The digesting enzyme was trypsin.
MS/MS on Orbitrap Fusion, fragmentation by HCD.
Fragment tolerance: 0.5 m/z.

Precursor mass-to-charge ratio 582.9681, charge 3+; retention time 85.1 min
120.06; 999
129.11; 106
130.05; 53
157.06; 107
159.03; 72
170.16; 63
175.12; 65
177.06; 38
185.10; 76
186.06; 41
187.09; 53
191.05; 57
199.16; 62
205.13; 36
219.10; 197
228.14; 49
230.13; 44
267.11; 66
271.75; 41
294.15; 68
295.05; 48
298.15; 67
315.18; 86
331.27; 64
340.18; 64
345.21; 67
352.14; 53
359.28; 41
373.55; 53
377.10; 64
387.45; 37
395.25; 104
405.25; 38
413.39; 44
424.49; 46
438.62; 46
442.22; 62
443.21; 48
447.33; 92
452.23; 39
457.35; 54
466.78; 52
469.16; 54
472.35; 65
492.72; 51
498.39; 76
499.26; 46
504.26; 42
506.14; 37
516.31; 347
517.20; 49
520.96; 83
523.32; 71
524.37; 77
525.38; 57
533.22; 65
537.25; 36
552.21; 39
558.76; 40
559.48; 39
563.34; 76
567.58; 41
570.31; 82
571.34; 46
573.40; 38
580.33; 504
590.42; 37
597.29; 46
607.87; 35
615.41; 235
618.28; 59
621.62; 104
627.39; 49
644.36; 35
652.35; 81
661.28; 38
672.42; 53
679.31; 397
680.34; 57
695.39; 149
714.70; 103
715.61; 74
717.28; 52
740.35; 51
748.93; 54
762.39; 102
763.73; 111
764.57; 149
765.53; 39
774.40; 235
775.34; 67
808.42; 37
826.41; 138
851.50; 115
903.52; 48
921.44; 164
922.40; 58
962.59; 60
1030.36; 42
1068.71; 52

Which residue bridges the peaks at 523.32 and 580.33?
The spacing comes out at 57.01. That corresponds to glycine (G), residue mass 57.02.

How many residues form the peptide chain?
16 residues long.

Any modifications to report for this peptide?
Affirmative: oxidation on M15.

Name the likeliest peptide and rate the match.
AGKEALFGFFVGQTM[+15.9949]K, 0.99

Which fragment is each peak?
294.15 y2, 395.25 y3, 523.32 y4, 580.33 y5, 679.31 y6, 826.41 y7, 570.31 b6, 774.40 b8, 921.44 b9, 661.28 y6-H2O, 808.42 y7-H2O, 120.06 Imm-F, 680.34 y6 iso1, 775.34 b8 iso1, 922.40 b9 iso1

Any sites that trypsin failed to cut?
After K3; 1 in total.

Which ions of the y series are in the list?
y2, y3, y4, y5, y6 and y7.

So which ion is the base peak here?
m/z 120.06 is labelled Imm-F, which refers to the immonium ion of phenylalanine.

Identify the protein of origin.
Aspartyl/glutamyl-tRNA(Asn/Gln) amidotransferase subunit B (gatB, A0A7Y7QSF2, Sphingomonas sanguinis), residues 457 to 472.